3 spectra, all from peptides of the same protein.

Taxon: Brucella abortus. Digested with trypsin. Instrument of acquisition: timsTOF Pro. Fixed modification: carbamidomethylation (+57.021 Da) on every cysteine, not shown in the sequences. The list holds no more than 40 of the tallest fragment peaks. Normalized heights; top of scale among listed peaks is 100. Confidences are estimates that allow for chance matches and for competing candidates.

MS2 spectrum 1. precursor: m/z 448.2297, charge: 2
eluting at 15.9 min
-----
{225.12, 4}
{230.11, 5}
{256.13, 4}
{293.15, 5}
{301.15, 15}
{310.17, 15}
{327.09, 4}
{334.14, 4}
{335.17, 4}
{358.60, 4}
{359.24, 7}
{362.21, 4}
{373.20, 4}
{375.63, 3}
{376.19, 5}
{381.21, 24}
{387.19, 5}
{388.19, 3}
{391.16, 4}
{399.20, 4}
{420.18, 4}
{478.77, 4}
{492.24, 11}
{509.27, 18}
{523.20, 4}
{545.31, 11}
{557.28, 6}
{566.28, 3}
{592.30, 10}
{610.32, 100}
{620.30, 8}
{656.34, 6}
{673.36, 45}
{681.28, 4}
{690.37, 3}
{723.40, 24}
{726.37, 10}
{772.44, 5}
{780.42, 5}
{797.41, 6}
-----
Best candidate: DGLTQAYK
Confidence in the match: near certain, 99%
Competing matches: none
Fragment ions:
y2 +YK	310.17
y3 +A	381.21
y4 +Q	509.27
y5 +T	610.32
y6 +L	723.40
y6++	362.21
y7 +G	780.42
b4	387.19
y2-NH3	293.15
y4-NH3	492.24
y5-H2O	592.30
internal-TQ	230.11

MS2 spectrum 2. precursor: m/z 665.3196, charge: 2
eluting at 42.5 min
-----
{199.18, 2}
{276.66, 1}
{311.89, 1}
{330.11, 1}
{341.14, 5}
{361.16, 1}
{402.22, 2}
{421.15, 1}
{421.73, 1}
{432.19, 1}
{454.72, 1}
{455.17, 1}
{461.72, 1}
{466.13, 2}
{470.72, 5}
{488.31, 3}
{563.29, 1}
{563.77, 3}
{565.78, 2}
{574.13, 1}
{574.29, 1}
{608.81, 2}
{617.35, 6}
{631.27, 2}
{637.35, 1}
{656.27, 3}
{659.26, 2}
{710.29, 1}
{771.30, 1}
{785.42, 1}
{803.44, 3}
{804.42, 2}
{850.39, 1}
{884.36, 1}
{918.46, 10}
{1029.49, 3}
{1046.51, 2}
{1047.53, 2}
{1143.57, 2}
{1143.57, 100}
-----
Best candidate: DAPQDWEDLLK
Confidence in the match: near certain, 99%
Competing matches: none
Fragment ions:
y4	488.31
y5 +E	617.35
y6 +W	803.44
y6++	402.22
y7 +D	918.46
y8 +Q	1046.51
y9 +P	1143.57
y6-H2O	785.42
y8-NH3	1029.49
y9-H2O++	563.29
y9-NH3++	563.77

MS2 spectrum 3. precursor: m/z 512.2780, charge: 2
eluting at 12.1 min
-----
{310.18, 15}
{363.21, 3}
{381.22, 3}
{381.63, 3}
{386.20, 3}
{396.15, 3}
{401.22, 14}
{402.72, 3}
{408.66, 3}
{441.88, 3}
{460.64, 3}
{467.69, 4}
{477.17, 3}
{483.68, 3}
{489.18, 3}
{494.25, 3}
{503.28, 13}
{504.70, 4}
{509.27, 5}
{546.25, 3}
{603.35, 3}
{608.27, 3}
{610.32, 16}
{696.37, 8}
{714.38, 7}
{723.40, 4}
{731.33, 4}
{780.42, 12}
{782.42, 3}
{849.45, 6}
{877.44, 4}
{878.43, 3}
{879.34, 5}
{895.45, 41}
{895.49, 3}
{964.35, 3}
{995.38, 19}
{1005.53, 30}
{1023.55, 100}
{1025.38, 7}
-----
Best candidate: KDGLTQAYK
Confidence in the match: near certain, 99%
Competing matches: none
Fragment ions:
y2 +YK	310.18
y4 +QA	509.27
y5 +T	610.32
y6 +L	723.40
y7 +G	780.42
y8 +D	895.45
b7	714.38
b8 +Y	877.44
y3-H2O	363.21
y8-NH3	878.43
b7-H2O	696.37
precursor-H2O++	503.28
precursor	1023.55

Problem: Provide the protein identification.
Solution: ABC transporter, periplasmic substrate-binding protein (BruAb2_0113, Q579X1).

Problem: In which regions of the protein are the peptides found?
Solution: KDGLTQAYK (111-119), DGLTQAYK (112-119), DAPQDWEDLLK (156-166).

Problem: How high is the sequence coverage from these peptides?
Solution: 5%, that is 20 of 367 residues.